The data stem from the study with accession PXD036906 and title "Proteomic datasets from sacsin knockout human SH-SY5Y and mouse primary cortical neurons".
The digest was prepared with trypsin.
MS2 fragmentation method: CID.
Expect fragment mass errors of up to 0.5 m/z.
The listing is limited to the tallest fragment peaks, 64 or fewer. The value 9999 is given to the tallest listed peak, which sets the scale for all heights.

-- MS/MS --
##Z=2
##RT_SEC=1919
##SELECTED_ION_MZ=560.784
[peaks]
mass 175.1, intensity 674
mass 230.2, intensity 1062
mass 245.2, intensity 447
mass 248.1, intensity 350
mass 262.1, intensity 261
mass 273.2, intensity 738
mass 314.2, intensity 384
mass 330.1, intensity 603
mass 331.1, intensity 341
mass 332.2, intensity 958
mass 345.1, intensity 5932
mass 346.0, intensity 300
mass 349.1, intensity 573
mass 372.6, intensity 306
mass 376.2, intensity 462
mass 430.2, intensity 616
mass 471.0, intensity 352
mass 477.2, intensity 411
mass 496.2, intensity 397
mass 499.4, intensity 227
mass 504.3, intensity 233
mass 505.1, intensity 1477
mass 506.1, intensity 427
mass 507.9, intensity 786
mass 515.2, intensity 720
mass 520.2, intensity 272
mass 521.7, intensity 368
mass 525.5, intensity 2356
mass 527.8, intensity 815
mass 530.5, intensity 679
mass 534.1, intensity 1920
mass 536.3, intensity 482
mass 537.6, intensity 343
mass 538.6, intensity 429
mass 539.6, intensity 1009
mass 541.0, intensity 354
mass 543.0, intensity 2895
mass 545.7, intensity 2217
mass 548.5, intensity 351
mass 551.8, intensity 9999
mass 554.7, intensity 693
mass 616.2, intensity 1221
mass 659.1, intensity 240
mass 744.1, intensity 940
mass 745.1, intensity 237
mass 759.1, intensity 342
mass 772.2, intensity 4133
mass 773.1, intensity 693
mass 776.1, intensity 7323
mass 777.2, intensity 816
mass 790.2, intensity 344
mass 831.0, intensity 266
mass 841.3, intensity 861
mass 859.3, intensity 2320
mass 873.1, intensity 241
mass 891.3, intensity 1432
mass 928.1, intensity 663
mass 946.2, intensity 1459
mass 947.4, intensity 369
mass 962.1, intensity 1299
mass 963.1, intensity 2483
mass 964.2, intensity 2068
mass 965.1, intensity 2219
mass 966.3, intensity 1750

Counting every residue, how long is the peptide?
Residues: 8.

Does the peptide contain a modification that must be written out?
Yes - a TMT 6/10/11-plex tag on the N-terminus and carbamidomethylation on C2.

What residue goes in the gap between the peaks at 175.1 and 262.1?
Spacing 87.0 -> serine (S), residue mass 87.0.

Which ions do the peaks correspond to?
{"175.1": "y1", "262.1": "y2", "345.1": "b1", "349.1": "y3", "477.2": "a2", "505.1": "b2", "506.1": "b2 isotope", "534.1": "a3", "551.8": "parent-H2O^2+", "616.2": "y6", "659.1": "b4", "772.2": "b5", "773.1": "b5 isotope", "776.1": "y7", "777.2": "y7 isotope", "841.3": "b6-H2O", "859.3": "b6", "946.2": "b7", "947.4": "b7 isotope"}

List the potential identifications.
[+229.1629]-DC[+57.0215]GPLSSR
Certainty: 0.98
Next best: none close

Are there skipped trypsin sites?
Missed cleavages: none.